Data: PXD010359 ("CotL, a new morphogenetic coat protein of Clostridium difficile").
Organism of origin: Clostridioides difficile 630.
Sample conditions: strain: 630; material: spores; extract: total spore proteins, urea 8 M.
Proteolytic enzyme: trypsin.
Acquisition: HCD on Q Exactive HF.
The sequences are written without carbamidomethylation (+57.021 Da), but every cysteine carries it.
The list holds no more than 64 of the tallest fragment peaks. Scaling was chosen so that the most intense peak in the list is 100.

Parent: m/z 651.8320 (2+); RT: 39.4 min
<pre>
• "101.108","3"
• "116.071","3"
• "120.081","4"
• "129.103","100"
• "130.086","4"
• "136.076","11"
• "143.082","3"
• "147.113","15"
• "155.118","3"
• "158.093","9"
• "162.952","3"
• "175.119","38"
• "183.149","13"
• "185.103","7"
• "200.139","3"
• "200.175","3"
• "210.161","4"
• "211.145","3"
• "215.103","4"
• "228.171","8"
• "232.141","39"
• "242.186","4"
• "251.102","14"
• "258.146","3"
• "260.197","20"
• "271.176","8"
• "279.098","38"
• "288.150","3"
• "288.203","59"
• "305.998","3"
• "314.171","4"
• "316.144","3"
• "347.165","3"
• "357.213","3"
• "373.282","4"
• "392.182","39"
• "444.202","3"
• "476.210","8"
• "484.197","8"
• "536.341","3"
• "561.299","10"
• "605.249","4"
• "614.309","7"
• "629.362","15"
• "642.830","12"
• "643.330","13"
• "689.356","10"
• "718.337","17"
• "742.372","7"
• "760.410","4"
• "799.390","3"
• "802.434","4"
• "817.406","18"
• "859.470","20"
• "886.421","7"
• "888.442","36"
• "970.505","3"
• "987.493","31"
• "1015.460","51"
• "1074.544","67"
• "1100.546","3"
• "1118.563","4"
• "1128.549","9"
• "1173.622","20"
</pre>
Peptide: [Formyl]-RMQGLQGSEIR (confidence 80%)
Measured neutral mass: 1301.649 Da
Ions assigned:
- 158.093: y1-NH3
- 175.119: y1
- 185.103: b1
- 271.176: y2-NH3
- 288.150: a2
- 288.203: y2
- 316.144: b2
- 444.202: b3
- 484.197: b4-NH3
- 561.299: y5
- 614.309: b5
- 642.830: prec-H2O^2+
- 643.330: prec-H2O^2+ isotope
- 689.356: y6
- 742.372: b6
- 799.390: b7
- 802.434: y7
- 859.470: y8
- 886.421: b8
- 970.505: y9-NH3
- 1015.460: b9
- 1100.546: y10-H2O
- 1118.563: y10
- 1128.549: b10